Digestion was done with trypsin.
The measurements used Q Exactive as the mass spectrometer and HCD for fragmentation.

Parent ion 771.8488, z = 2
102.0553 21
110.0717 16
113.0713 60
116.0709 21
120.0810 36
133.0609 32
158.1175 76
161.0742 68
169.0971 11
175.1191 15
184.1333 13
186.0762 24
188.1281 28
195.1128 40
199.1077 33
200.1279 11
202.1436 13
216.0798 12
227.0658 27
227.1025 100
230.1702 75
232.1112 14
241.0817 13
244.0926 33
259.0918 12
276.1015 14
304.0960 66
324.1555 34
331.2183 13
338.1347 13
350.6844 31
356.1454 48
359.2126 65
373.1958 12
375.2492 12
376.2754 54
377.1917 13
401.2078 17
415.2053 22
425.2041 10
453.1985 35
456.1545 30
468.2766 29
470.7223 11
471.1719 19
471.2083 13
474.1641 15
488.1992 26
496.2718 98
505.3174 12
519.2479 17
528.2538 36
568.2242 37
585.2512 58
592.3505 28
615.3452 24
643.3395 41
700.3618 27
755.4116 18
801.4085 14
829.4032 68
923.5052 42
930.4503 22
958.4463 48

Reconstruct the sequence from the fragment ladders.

Taking the precursor at m/z 771.8488 with its charge of 2+, we get a neutral mass of 1541.683 Da.

y-ion ladder, read starting at the C-terminus, from H2O plus a proton (19.018):
y1 133.0609: +114.0431 = N
y? 488.1992: +355.1383 = a stretch that the mass alone does not identify
y? 585.2512: +97.0520 = P
Gap from the last y ion to MH+: 957.44 = a stretch that the mass alone does not identify

b ladder, starting at 1.007 for a proton, read from the N-terminus:
b1 359.2126: +358.2053 = E with the terminal +229.16
b2 496.2718: +137.0592 = H
b3 643.3395: +147.0677 = F
b4 700.3618: +57.0223 = G
b5 829.4032: +129.0414 = E
b6 958.4463: +129.0431 = E

Combined: (tmt)-EHFGEEP[gap 355.1383]N. These steps give only the mass of each gap.

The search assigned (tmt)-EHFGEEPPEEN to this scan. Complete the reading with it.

355.1383 = PEE (calculated 355.138)
Total: 1541.684 Da calculated, 1541.683 Da from the precursor.

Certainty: secure
Fragment ions: 496.2718 (b2); 230.1702 (cleaved tag); 829.4032 (b5); 359.2126 (b1); 585.2512 (y5); 356.1454 (internal-EEP); 958.4463 (b6); 643.3395 (b3); 568.2242 (y5-17); 528.2538 (b7^2+); 120.0810 (Imm-F); 453.1985 (internal-EEPP); 324.1555 (internal-EPP); 244.0926 (y2-18); 133.0609 (y1); 468.2766 (a2); 700.3618 (b4); 488.1992 (y4); 615.3452 (a3); 415.2053 (b5^2+); 930.4503 (a6); 102.0553 (Imm-E); 471.1719 (y4-17); 519.2479 (b7-18^2+); 110.0717 (Imm-H); 801.4085 (a5); 331.2183 (a1); 338.1347 (internal-EEP-18); 470.7223 (b6-18^2+)